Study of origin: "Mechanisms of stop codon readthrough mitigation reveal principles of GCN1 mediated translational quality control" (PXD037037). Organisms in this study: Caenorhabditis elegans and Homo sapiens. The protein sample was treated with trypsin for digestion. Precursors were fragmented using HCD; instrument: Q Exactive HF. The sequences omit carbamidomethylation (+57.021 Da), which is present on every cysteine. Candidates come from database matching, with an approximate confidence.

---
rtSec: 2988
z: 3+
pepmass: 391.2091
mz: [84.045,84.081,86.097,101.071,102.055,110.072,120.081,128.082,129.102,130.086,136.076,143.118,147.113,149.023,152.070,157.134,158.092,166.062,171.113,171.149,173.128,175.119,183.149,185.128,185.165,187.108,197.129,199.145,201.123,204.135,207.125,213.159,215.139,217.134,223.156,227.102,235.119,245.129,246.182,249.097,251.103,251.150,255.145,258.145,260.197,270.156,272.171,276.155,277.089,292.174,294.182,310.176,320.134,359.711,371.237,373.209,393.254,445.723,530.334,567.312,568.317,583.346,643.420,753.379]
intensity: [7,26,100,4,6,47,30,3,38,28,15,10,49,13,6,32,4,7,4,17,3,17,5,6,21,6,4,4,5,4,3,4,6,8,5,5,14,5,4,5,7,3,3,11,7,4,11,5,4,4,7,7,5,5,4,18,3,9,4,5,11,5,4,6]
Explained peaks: 147.113 (y1) | 260.197 (y2) | 753.379 (y6) | 445.723 (y7^2) | 185.128 (b2) | 129.102 (y1-H2O) | 130.086 (y1-NH3) | 157.134 (a2) | 173.128 (int. SL-CO) | 201.123 (int. SL) | 207.125 (int. PH-CO) | 235.119 (int. PH) | 84.045 (E-H2O immonium) | 84.081 (K-NH3 immonium) | 86.097 (L/I immonium) | 102.055 (E immonium) | 110.072 (H immonium) | 136.076 (Y immonium)
Peptide matches:
  ALPHYNESLK	98%
PTMs: none
Calculated monoisotopic mass: 1170.6033 Da
Error: +1.8 ppm
Bonds covered: 5 of 9
Source protein: Cytochrome Oxidase Assembly subunits (coa-1, D6RYE0)
Protein positions: 35-44
Species: Caenorhabditis elegans
Residues whose order the peaks leave open: A1-L2, Y5-S8